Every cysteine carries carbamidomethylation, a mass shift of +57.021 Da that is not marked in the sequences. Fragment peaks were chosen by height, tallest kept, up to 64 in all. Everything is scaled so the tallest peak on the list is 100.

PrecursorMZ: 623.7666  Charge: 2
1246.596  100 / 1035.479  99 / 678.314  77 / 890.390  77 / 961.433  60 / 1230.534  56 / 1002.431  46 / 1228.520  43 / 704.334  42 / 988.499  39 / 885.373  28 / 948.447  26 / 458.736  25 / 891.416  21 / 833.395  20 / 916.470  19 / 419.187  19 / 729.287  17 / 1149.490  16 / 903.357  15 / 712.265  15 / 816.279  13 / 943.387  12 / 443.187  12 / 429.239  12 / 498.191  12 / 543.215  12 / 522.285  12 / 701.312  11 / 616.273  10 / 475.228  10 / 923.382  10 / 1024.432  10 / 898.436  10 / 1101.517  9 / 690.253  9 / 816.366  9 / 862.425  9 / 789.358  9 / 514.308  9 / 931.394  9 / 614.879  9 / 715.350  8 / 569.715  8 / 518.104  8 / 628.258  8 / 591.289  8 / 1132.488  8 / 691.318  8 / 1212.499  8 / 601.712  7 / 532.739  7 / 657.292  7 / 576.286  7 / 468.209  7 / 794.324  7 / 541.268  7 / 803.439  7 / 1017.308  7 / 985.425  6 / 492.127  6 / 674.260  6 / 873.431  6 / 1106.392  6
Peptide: NGNAGEWVDER, 0.99
Modifications: none | Monoisotopic mass: 1245.5374 Da | Backbone bonds with an ion: 7 of 10 | Species: Periconia digitata | Neutral mass: 1245.519 Da | Order taken from the database: G2-N3, G5-E6, E10-R11
Fragment matches:
890.39	y7
961.43	y8
704.33	y5
419.19	y3
729.29	b7
712.27	b7-NH3
943.39	b9
543.22	b6
1132.49	y10

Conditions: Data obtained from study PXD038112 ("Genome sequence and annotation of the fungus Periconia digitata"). The sample was obtained from Periconia digitata. Experimental condition: strain: Y3 (CNCM I-4278); material: mycelium. Peptides were produced with trypsin as the protease. Instrument used: timsTOF Pro.